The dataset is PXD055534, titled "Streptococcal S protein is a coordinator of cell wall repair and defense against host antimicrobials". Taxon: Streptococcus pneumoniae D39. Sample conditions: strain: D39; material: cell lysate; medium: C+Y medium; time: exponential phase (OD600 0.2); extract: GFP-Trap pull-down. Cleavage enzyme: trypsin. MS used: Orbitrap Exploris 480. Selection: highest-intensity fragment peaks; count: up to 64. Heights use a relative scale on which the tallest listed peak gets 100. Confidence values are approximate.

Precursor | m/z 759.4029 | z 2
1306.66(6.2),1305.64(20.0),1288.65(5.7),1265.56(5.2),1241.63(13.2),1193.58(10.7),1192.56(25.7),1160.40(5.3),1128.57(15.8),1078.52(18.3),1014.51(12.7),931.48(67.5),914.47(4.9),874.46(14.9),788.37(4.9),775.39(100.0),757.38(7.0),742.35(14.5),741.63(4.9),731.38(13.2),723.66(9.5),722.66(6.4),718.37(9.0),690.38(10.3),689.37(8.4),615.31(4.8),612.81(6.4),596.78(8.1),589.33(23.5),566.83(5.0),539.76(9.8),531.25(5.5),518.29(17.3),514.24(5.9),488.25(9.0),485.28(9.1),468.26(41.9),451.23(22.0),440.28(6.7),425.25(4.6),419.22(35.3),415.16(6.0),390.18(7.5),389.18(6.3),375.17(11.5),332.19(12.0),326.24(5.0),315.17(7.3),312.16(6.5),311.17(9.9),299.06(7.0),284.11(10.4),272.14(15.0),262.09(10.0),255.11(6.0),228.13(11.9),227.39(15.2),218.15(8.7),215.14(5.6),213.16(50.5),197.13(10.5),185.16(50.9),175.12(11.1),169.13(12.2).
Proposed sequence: IVLNM(+15.99)GVGEAVSNAK
How sure: almost certain, 99%
Also possible: n/a
Formula: C64H112N18O22S
Theoretical neutral mass: 1516.7919 Da
Share of listed intensity explained: 60%
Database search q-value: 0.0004
Protein match: Large ribosomal subunit protein uL5 (rplE, Q04MM4)
Position in protein: 35-49
Precursor neutral mass: 1516.791 Da
Matched peaks: 775.39 [y8+] | 931.48 [y10+] | 185.16 [a2+] | 213.16 [b2+] | 419.22 [y4+] | 1192.56 [y12+] | 589.33 [y6+] | 1305.64 [y13+] | 1078.52 [y11+] | 518.29 [y5+] | 1128.57 [y12-CH4SO+] | 874.46 [y9+] | 332.19 [y3+] | 228.13 [internal-LN] | 375.17 [internal-LNM(+15.99)] | 262.09 [internal-NM(+15.99)] | 539.76 [y11++] | 718.37 [y7+] | 218.15 [y2+] | 596.78 [y12++] | 315.17 [y3-NH3+] | 757.38 [y8-H2O+] | 440.28 [b4+] | 531.25 [y11-NH3++] | 326.24 [b3+]